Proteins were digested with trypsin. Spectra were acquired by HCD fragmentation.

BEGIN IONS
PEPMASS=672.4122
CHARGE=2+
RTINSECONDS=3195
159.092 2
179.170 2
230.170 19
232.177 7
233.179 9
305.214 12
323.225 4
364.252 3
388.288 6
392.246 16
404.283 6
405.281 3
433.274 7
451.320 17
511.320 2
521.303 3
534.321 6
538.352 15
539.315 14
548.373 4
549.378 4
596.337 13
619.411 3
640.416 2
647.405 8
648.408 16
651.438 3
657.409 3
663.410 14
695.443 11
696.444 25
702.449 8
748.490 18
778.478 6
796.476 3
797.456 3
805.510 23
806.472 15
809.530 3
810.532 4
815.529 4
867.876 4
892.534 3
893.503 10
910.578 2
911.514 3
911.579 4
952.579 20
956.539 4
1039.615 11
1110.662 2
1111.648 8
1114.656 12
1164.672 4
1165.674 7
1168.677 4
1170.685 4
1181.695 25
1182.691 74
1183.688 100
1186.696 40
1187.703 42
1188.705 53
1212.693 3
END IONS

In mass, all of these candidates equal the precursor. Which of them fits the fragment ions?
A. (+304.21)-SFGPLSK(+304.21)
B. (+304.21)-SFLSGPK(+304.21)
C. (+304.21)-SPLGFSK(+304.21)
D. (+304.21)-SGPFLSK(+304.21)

A
Matched b and y ions stand at 11 for A, 7 for B, 6 for C and 7 for D.

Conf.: confident
Fragment ions:
451.320  y1
538.352  y2
651.438  y3
748.490  y4
805.510  y5
952.579  y6
392.246  b1
539.315  b2
596.337  b3
806.472  b5
893.503  b6
521.303  b2-18
364.252  a1
511.320  a2
778.478  a5
663.410  prec-18(2+)
305.214  cleaved tag